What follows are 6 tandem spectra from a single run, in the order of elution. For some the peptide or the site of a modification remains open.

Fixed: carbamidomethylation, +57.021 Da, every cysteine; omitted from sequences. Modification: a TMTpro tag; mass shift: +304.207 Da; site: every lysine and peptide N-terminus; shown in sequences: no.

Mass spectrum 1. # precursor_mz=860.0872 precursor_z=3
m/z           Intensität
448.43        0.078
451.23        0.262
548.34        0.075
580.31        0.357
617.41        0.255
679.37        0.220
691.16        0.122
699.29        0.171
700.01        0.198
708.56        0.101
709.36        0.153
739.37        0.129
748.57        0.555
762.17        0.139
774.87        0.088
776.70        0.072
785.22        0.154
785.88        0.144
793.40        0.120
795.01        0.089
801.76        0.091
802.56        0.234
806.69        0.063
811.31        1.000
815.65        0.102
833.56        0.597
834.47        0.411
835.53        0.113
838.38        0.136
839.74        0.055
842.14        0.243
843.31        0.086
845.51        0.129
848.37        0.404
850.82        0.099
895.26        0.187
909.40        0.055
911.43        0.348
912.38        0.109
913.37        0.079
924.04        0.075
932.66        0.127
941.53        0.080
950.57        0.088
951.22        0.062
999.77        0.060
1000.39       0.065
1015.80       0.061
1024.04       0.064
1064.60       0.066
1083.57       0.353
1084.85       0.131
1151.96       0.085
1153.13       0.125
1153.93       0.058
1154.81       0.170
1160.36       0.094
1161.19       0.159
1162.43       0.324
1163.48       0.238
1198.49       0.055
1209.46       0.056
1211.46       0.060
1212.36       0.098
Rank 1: SRS(+79.97)PTPQNQDGDTMVEK
Match confidence: 85%
Alternatives: SRSPT(+79.97)PQNQDGDTMVEK (prob. 10%)
Intensity explained: 39%
Cleavages seen: 9 of 16
Taxon: Mus musculus
Residues the ladder does not order: S1-R2, P4-T5, P6-Q9, G11-D12, T13-M14
Peak identities, taking the likeliest candidate: 451.23 y1; 580.31 y2; 679.37 y3; 911.43 y5; 1083.57 y7; 1198.49 y8; 833.56 y12²⁺; 932.66 y14²⁺; 548.34 b2; 748.57 b10²⁺; 950.57 b14²⁺; 1000.39 b15²⁺; 1064.60 b16²⁺; 793.40 y4-NH3; 617.41 b3-H3PO4; 699.29 b10-H3PO4²⁺; 739.37 b10-H2O²⁺; 941.53 b14-H2O²⁺; 951.22 b15-H3PO4²⁺; 785.22 y11²⁺ or b12-H3PO4²⁺; 912.38 y5 isotope

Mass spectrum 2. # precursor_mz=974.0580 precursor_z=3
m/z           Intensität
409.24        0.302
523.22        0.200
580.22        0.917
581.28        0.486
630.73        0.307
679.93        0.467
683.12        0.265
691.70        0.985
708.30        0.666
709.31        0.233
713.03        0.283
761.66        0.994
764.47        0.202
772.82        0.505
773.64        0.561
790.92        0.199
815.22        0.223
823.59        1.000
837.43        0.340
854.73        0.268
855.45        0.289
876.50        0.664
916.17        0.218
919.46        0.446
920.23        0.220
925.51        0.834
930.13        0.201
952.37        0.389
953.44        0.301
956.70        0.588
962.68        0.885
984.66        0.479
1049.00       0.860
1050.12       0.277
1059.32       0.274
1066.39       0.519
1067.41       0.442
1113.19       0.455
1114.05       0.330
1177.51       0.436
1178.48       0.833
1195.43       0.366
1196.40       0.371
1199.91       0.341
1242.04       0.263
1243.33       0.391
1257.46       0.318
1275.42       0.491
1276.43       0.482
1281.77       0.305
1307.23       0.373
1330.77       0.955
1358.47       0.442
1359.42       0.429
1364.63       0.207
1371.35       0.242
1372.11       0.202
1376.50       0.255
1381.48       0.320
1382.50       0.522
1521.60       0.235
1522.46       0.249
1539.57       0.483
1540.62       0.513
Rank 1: VEEDS(+79.97)DSETYGEENDEQGNFSR
Match confidence: 80%
Alternatives: VEEDSDS(+79.97)ETYGEENDEQGNFSR (prob. 15%)
Taxon: Mus musculus
Peak identities, taking the likeliest candidate: 409.24 y3; 523.22 y4; 580.22 y5; 708.30 y6; 837.43 y7; 952.37 y8; 1066.39 y9; 1195.43 y10; 1381.48 y12; 691.70 y12²⁺; 772.82 y13²⁺; 823.59 y14²⁺; 1059.32 b6; 1275.42 b8; 1376.50 b9; 1539.57 b10; 1199.91 b18²⁺; 1177.51 b8-H3PO4; 1257.46 b8-H2O; 1358.47 b9-H2O; 1521.60 b10-H2O; 1364.63 b21-H2O²⁺; 709.31 y6 isotope; 953.44 y8 isotope; 1067.41 y9 isotope; 1276.43 b8 isotope; 1359.42 b9-H2O isotope; 1540.62 b10 isotope

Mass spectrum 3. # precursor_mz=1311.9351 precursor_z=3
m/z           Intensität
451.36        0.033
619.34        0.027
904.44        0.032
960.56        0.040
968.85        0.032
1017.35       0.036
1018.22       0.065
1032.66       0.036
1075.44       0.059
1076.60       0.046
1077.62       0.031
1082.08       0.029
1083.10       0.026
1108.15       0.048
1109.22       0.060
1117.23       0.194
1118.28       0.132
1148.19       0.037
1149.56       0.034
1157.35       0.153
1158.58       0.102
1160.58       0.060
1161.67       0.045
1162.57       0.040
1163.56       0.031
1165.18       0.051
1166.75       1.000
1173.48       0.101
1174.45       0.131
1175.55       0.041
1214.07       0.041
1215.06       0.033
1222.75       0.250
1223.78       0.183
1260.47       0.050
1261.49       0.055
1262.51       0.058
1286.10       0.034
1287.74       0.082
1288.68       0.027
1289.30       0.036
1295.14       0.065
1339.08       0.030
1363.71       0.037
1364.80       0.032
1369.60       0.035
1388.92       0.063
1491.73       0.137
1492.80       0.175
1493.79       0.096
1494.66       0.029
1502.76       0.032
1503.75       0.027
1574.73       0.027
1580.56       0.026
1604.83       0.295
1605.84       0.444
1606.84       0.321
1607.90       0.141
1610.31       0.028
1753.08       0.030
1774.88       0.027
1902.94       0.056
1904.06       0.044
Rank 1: QADVADQQTTELPAENGETENQSPAS(+79.97)EEEK
Match confidence: 85%
Alternatives: QADVADQQTTELPAENGETENQS(+79.97)PASEEEK (prob. 10%)
Intensity explained: 19%
Cleavages seen: 10 of 29
Taxon: Mus musculus
Residues the ladder does not order: Q1-D3, V4-D6, T9-E11, A14-E20, N21-Q22, P24-E29
Peak identities, taking the likeliest candidate: 451.36 y1; 1173.48 y7; 1260.47 y8; 1502.76 y10; 1117.23 y17²⁺; 619.34 b3; 904.44 b6; 1160.58 b8; 1491.73 b11; 1604.83 b12; 1075.44 y7-H3PO4; 1161.67 b8 isotope; 1503.75 y10 isotope

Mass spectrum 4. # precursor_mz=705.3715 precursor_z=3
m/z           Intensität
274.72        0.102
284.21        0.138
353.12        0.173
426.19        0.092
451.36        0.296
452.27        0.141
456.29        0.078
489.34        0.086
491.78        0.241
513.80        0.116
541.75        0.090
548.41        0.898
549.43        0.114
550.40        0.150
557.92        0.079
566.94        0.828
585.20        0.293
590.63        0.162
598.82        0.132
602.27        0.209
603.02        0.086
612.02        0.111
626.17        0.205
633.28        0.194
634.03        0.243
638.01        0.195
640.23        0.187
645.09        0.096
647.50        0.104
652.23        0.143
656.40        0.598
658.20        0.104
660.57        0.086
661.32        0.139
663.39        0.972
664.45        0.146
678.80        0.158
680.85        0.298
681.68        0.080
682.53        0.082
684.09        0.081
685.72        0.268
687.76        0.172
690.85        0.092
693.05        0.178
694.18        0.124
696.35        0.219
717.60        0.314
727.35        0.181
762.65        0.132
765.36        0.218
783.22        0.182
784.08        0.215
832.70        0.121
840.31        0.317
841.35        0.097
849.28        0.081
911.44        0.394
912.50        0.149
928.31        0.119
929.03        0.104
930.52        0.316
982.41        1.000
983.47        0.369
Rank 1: SS(+79.97)PALAAPDASVDPK
Match confidence: 90%
Alternatives: S(+79.97)SPALAAPDASVDPK (prob. 5%)
Intensity explained: 57%
Cleavages seen: 10 of 14
Taxon: Mus musculus
Residues the ladder does not order: S1-P3, P8-A10
Peak identities, taking the likeliest candidate: 451.36 y1; 548.41 y2; 663.39 y3; 762.65 y4; 566.94 y8²⁺; 602.27 y9²⁺; 638.01 y10²⁺; 656.40 b3; 727.35 b4; 840.31 b5; 911.44 b6; 456.29 b6²⁺; 982.41 b7; 633.28 b10²⁺; 784.08 b13²⁺; 557.92 y8-H2O²⁺; 717.60 b12-H2O²⁺; 491.78 b7²⁺ or b8-H3PO4²⁺; 549.43 y2 isotope; 664.45 y3 isotope; 841.35 b5 isotope; 912.50 b6 isotope; 983.47 b7 isotope

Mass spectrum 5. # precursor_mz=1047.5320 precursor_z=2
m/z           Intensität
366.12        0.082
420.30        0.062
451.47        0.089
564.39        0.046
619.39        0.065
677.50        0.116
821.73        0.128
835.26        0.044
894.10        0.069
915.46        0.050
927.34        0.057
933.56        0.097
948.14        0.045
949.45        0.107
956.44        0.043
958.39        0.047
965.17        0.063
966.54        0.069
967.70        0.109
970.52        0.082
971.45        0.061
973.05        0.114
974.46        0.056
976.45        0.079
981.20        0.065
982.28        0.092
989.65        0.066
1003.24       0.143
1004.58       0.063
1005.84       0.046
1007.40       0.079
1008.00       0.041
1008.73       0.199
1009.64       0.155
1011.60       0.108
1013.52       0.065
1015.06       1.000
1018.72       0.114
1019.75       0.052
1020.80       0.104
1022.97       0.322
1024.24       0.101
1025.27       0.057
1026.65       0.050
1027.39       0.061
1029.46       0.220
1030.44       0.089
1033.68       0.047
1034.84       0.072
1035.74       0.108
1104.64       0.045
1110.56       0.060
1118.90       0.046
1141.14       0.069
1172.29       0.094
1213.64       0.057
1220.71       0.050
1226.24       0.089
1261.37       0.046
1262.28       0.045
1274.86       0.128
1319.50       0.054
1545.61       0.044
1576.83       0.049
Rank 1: DSSGPANSTT(+79.97)DLLK
Match confidence: 40%
Alternatives: DSSGPANST(+79.97)TDLLK (prob. 25%); DSS(+79.97)GPANSTTDLLK (prob. 5%); DSSGPANS(+79.97)TTDLLK (prob. 5%); another sequence or form (prob. 25%)
Taxon: Mus musculus
Peak identities, taking the likeliest candidate: 451.47 y1; 564.39 y2; 677.50 y3; 420.30 b1; 933.56 b7; 1020.80 b8; 1576.83 y13-H3PO4; 915.46 b7-H2O; 1104.64 b9-NH3; 1319.50 b11-H3PO4

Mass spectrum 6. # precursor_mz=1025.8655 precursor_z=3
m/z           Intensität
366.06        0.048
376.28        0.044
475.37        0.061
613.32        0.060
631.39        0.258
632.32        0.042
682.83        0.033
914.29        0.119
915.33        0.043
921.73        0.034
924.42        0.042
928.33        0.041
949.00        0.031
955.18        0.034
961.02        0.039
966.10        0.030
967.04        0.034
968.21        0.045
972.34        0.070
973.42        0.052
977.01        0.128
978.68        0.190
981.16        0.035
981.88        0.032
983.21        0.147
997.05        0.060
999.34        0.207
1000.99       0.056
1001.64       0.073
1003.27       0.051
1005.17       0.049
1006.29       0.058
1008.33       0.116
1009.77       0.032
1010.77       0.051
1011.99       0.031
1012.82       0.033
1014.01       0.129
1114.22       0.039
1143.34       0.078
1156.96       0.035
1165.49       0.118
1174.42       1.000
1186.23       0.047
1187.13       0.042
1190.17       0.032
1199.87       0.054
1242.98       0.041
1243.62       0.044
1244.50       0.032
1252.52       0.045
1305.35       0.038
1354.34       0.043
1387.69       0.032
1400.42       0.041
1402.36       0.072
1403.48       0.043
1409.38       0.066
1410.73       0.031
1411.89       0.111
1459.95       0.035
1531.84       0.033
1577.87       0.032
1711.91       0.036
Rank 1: AVSS(+79.97)PPTSPRPGSAATISSSASNIVPPR
Match confidence: 50%
Alternatives: AVSSPPTS(+79.97)PRPGSAATISSSASNIVPPR (prob. 30%); another sequence or form (prob. 20%)
Peak identities, taking the likeliest candidate: 1711.91 y18; 983.21 y20²⁺; 1174.42 y24²⁺; 376.28 b1; 475.37 b2; 631.39 b4-H3PO4; 1305.35 b25-H3PO4²⁺; 1402.36 b27-H3PO4²⁺; 1165.49 y24-H2O²⁺ or y24-NH3²⁺; 632.32 b4-H3PO4 isotope

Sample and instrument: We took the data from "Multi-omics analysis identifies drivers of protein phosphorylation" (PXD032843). Source organism: Mus musculus. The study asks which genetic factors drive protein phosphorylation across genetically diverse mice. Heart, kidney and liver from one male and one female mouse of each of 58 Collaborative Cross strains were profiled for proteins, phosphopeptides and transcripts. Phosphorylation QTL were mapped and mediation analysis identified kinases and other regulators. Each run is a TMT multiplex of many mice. The sample: strain: Collaborative Cross strains (mixed in multiplex); material: kidney; treatment: fasted 6 hours; extract: Fe-NTA phosphopeptide enrichment; multiplexed samples: male and female mice of 58 Collaborative Cross strains plus pooled reference. The digesting enzyme was trypsin. The method of fragmentation was CID. Low-resolution MS/MS; allow 0.5 m/z on fragment masses.